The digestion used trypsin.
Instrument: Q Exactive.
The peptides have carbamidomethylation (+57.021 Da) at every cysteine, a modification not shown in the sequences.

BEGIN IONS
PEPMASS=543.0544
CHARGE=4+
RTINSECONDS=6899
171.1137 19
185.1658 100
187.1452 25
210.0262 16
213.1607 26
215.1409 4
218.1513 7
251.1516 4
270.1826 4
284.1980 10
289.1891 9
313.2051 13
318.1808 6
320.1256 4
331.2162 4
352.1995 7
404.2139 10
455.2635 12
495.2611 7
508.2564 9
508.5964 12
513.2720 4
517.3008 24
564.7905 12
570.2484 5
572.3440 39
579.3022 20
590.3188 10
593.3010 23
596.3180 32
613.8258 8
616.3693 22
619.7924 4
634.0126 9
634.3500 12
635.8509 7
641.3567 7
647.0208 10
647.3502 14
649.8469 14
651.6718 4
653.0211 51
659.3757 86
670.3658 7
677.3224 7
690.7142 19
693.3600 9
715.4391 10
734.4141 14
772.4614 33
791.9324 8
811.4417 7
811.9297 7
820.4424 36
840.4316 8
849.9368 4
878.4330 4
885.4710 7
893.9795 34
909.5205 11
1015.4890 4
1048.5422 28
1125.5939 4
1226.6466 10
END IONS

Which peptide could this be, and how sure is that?
VLGLFGDKITTDHISPAGSIK
Probability: 0.99

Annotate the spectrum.
171.1137: LG internal; 185.1658: a2; 213.1607: b2; 251.1516: HI internal; 270.1826: b3; 284.1980: LGL internal; 318.1808: GLF internal; 320.1256: FGD internal; 455.2635: y9++; 572.3440: y6; 596.3180: y17+++; 613.8258: y12++; 634.0126: y18+++; 634.3500: y18+++ iso1; 653.0211: y19+++; 659.3757: y7; 670.3658: y13++; 690.7142: y20+++; 734.4141: y14++; 772.4614: y8; 791.9324: y15++; 811.4417: y16-H2O++; 811.9297: y16-NH3++; 820.4424: y16++; 885.4710: y17-NH3++; 893.9795: y17++; 909.5205: y9; 1125.5939: y11; 1226.6466: y12
Probable second peptide in the scan: TLHTDEGAHFDKVVVLDAAK [z=4] - 215.1409: b2; 218.1513: y2; 289.1891: y3; 352.1995: b3; 404.2139: y4; 517.3008: y5; 616.3693: y6; 715.4391: y7